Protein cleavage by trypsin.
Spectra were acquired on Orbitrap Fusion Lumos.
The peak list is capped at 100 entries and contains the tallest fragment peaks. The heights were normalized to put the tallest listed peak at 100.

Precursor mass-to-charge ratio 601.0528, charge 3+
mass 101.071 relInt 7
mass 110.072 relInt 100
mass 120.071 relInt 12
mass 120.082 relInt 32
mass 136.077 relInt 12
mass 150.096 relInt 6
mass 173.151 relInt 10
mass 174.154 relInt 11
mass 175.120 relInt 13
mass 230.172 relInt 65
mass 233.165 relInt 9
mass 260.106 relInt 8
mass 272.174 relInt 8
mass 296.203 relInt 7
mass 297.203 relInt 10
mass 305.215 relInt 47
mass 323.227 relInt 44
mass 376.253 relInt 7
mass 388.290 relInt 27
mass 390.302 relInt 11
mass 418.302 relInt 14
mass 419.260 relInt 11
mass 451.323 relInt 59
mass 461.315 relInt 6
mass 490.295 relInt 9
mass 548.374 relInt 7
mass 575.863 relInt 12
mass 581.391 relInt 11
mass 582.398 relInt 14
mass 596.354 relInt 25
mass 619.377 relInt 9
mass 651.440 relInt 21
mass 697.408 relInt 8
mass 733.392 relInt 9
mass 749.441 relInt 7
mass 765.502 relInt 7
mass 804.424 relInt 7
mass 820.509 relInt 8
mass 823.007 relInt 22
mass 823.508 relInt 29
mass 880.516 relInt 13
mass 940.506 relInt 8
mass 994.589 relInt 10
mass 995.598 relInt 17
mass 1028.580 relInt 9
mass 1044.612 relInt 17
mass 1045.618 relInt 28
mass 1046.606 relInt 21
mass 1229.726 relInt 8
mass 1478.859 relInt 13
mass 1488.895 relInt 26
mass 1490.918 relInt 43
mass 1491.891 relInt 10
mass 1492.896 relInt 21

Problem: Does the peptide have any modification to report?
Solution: Yes, it is modified: a TMTpro tag on the N-terminus, a TMTpro tag on K2 and a TMTpro tag on K8.

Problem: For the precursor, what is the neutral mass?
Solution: From (m/z − 1.00728) × 3 we get 1800.137 Da.

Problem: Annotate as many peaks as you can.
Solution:
  451.323 y1
  305.215 intact tag
  651.440 y3
  418.302 b1
  880.516 y5
  575.863 b5(2+)
  390.302 a1
  619.377 b6(2+)
  749.441 y4-NH3

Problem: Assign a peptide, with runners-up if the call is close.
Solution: [+304.2071]-LK[+304.2071]ANDSLK[+304.2071]
Confidence: 98%

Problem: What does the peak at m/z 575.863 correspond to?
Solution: At m/z 575.863: b5(2+), corresponding to the first 5 residues (LKAND), charge 2+.

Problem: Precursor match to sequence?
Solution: The calculated m/z is 601.0503, so the error is +4.2 ppm.

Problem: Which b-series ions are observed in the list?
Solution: b1, b5 and b6.